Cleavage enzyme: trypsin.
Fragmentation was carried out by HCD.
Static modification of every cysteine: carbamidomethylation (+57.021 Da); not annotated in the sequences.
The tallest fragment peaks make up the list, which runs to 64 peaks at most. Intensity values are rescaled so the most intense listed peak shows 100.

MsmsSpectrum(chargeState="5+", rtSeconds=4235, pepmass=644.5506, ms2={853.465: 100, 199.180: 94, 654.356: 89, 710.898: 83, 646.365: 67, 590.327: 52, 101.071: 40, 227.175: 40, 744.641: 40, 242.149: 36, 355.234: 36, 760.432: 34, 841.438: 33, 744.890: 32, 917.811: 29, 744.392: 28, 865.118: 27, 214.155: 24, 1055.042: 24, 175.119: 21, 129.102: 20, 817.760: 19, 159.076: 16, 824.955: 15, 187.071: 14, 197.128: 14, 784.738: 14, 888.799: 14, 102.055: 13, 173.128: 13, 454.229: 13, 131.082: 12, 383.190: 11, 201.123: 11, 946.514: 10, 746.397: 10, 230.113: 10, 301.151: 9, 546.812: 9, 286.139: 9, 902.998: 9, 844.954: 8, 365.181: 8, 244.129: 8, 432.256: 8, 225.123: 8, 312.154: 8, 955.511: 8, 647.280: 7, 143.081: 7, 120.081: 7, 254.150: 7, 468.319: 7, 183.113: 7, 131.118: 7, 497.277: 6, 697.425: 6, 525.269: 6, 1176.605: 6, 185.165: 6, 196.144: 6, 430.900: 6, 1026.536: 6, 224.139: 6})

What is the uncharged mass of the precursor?
3217.717 Da. Working: subtract the proton mass 1.00728 from the m/z, then multiply by 5.

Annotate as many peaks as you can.
y1 = 175.119 | y3 = 432.256 | y7^2 = 497.277 | y8^2 = 546.812 | y9^2 = 590.327 | y10^2 = 654.356 | y11^2 = 710.898 | y12^2 = 760.432 | y13^2 = 824.955 | y14^2 = 853.465 | y15^2 = 902.998 | y16^2 = 946.514 | y17^2 = 1026.536 | y18^2 = 1055.042 | y19^3 = 746.397 | y20^2 = 1176.605 | y20^3 = 784.738 | y21^3 = 817.760 | y22^3 = 841.438 | y23^3 = 865.118 | y24^3 = 888.799 | y25^3 = 917.811 | y26^3 = 955.511 | b2 = 227.175 | b3 = 355.234 | b4 = 468.319 | b7 = 697.425 | y14-NH3^2 = 844.954 | a2 = 199.180 | internal SA-CO = 131.082 | internal AA = 143.081 | internal SA = 159.076 | internal LS-CO = 173.128 | internal LS-H2O = 183.113 | internal GE = 187.071 | internal LS = 201.123 | internal LQ-CO = 214.155 | internal SAA = 230.113 | internal LQ = 242.149 | internal DK = 244.129 | internal AVD = 286.139 | internal DKG = 301.151 | Q immonium = 101.071 | E immonium = 102.055

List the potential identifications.
LLQLSAAAVDKGCSVGEVLQSVLRYEKER - 0.99

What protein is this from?
A-kinase anchor protein 3 (AKAP3, O75969), residues 803 to 831.

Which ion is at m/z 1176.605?
The ion y20^2 gives the peak at m/z 1176.605; it corresponds to the last 20 residues (DKGCSVGEVLQSVLRYEKER), charge 2+.